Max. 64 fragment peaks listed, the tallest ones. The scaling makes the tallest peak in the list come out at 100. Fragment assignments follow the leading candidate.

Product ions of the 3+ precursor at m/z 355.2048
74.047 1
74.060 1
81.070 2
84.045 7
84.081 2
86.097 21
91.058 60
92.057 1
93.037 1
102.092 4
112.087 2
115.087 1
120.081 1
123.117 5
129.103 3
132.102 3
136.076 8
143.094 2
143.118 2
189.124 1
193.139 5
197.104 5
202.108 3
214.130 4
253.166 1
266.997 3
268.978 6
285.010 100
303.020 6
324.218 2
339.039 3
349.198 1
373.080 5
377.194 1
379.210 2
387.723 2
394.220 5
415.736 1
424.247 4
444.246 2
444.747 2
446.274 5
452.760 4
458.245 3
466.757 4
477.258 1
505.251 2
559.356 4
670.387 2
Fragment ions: y1 (132.102) | y2 (189.124) | y4 (446.274) | y5 (559.356) | b2 (214.130) | b3 (377.194) | b4 (505.251) | b6^2 (387.723) | b8^2 (466.757) | y6-NH3 (670.387) | b2-NH3 (197.104) | b6-NH3^2 (379.210) | b8-NH3^2 (458.245) | a4 (477.258) | precursor-H2O^3 (349.198) | imm. T (74.060) | imm. Q-NH3 (84.045) | imm. L/I (86.097) | imm. R-NH3 (112.087) | imm. Y (136.076)
Best candidate: GRYQIRTGL (99%)
Chemical formula: C46H78N16O13; Error: -0.8 ppm; Matched intensity: 25%; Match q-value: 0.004; Protein's organism: Homo sapiens; Neutral mass: 1062.593 Da; Order not fixed by the main ion series: G1-R2

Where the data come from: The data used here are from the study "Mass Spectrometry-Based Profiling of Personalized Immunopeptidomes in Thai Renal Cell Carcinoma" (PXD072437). The sample was obtained from Homo sapiens. The sample: material: kidney tumour tissue; clinical group: renal cell carcinoma; extract: HLA class I immunopeptides (W6/32 immunoprecipitation); fraction: 2. A protease was not used on the sample before the peptides were measured. Acquisition was done on Q Exactive HF.